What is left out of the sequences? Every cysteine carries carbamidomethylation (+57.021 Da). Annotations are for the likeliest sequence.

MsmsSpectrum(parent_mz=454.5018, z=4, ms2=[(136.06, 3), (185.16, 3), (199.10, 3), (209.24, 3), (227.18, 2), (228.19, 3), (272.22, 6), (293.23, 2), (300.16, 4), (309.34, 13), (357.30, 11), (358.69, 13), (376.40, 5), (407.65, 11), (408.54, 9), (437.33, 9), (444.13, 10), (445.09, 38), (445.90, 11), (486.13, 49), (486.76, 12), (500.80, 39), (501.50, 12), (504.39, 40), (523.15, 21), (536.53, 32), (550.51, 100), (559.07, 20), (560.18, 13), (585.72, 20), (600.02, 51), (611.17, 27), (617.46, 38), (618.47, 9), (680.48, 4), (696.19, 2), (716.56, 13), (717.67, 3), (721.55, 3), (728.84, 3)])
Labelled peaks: y4 = 504.39, y5 = 617.46, y5++ = 309.34, y6 = 716.56, y10++ = 611.17, y14+++ = 536.53, b8++ = 444.13, b9++ = 500.80, b10++ = 550.51, b11++ = 600.02, imm Y = 136.06, y5 iso1 = 618.47, y6 iso1 = 717.67
Proposed sequence: HANSGKYEIVVLSNRK 0.99
Modifications: none | Monoisotopic mass: 1813.9799 Da | Precursor error: -1.0 ppm | Explained intensity: 57% | Bonds covered: 7 of 15 | Protein: Universal stress protein family protein (NWMN_1600, A0A0H3K8R0) | Location: 94-109

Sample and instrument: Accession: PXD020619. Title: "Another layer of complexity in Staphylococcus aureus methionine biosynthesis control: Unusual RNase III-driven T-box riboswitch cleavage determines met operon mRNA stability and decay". Species of origin: Staphylococcus aureus subsp. aureus str. Newman. The proteins underwent trypsin digestion. Low-resolution MS/MS; allow 0.5 m/z on fragment masses.